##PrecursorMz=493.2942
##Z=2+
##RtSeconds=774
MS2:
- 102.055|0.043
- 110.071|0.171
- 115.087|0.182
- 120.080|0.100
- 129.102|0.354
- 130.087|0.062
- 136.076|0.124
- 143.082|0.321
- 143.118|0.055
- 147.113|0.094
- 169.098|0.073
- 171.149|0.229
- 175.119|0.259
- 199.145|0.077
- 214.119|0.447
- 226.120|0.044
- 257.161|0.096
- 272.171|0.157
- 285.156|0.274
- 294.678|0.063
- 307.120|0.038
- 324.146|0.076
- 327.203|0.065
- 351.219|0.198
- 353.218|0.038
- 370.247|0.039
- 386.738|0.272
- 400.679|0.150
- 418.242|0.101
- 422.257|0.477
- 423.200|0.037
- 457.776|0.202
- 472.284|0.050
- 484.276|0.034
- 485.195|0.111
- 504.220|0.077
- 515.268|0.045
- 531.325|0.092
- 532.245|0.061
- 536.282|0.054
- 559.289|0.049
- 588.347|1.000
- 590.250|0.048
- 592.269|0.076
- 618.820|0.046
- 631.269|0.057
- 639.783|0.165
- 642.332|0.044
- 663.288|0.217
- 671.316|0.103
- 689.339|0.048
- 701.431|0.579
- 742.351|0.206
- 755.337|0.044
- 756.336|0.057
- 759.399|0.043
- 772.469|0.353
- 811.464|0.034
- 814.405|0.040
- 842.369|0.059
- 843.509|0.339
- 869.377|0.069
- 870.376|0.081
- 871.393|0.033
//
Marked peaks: 115.087 a2; 143.082 b2; 175.119 y1; 214.119 b3; 257.161 a4; 285.156 b4; 294.678 y5²⁺; 327.203 internal-AAAL; 351.219 y6²⁺; 386.738 y7²⁺; 418.242 y3; 422.257 y8²⁺; 457.776 y9²⁺; 531.325 y4; 588.347 y5; 701.431 y6; 772.469 y7; 811.464 b9; 843.509 y8
Putative peptide: AAAALGLKDR
Reliability: 0.99
Theoretical neutral mass: 984.5716 Da | Matched intensity: 58% | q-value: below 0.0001 | Neutral mass: 984.574 Da

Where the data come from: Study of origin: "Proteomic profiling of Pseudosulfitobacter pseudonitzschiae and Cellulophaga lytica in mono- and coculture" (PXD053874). The study covers Cellulophaga lytica and Pseudosulfitobacter pseudonitzschiae. Protease: trypsin. Mass spectrometer Orbitrap Exploris 480, fragmentation HCD.